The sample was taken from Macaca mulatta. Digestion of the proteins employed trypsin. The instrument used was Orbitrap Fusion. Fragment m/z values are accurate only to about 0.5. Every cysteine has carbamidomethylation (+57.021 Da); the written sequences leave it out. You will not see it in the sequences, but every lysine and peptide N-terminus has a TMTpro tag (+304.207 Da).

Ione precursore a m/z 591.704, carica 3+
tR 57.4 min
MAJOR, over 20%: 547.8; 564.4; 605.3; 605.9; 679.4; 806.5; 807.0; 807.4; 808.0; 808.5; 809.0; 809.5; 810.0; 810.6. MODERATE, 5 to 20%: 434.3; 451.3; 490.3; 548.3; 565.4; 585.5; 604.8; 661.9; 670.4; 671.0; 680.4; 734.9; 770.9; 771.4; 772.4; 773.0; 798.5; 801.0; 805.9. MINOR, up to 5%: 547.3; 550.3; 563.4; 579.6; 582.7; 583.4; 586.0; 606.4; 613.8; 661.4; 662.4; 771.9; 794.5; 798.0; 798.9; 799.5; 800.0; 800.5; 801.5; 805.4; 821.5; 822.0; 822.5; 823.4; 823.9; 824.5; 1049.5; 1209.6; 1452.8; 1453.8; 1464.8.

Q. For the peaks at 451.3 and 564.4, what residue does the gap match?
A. Peak-to-peak difference 113.1; matches leucine or isoleucine (L/I), residue mass 113.1.

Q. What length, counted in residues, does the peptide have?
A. 7 amino acid residues.

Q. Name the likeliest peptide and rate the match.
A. ELKDDLK (prob. 99%)

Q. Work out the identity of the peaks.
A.
y1+: 451.3
y2+: 564.4
y3+: 679.4
y4+: 794.5
y5++: 613.8
y6++: 670.4
b3++: 490.3
b4++: 547.8
b5+: 1209.6
b5++: 605.3
y2+ isotope: 565.4
y3+ isotope: 680.4